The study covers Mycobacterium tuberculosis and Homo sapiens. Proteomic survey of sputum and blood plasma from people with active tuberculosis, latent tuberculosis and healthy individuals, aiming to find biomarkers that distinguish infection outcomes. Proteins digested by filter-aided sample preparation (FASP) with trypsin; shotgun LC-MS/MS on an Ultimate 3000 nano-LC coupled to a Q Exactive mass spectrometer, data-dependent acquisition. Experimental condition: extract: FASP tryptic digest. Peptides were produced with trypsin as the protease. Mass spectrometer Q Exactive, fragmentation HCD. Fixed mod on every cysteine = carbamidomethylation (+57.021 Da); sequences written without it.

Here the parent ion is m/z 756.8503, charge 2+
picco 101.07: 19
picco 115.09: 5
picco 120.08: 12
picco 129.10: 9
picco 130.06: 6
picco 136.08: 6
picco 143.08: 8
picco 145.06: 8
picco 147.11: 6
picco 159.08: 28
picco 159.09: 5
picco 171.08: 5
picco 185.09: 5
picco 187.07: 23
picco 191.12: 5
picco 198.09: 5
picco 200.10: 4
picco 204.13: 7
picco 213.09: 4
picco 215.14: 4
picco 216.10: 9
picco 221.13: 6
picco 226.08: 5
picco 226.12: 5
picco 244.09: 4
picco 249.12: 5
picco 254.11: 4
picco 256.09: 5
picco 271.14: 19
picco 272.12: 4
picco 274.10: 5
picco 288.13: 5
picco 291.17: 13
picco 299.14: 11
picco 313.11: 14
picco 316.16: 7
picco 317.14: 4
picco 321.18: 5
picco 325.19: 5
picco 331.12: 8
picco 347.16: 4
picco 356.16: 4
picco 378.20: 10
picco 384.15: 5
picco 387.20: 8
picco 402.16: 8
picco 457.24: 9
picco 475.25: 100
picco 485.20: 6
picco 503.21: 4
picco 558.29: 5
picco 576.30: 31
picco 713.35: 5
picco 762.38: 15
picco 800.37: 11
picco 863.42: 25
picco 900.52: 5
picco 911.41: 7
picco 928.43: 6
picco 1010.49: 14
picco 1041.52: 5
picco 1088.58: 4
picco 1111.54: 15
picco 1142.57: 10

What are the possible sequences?
- DASGATFTWTPSSGK (high)

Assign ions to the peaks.
475.25 is y5 | 576.30 is y6 | 159.08 is a2 | 863.42 is y8 | 187.07 is b2 | 762.38 is y7 | 1111.54 is y10 | 313.11 is b4-H2O | 1010.49 is y9 | 291.17 is y3 | 120.08 is imm F | 378.20 is y4 | 129.10 is y1-H2O | 216.10 is int ASG | 457.24 is y5-H2O | 145.06 is int SG | 402.16 is b5 | 331.12 is b4 | 204.13 is y2 | 147.11 is y1 | 485.20 is b6-H2O | 221.13 is int TF-CO | 159.09 is imm W | 288.13 is int TW | 185.09 is int PS | 198.09 is int ASG-H2O | 384.15 is b5-H2O | 274.10 is b3 | 558.29 is y6-H2O | 256.09 is b3-H2O | 249.12 is int TF | 272.12 is int PSS | 503.21 is b6 | 317.14 is int SGAT | 254.11 is int PSS-H2O

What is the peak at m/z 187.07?
Identity of m/z 187.07: b2 - the first 2 residues (DA), charge 1+.

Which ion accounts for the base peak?
For m/z 475.25, the assignment is y5: the last 5 residues (PSSGK), charge 1+.

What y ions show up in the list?
y1, y2, y3, y4, y5, y6, y7, y8, y9 and y10.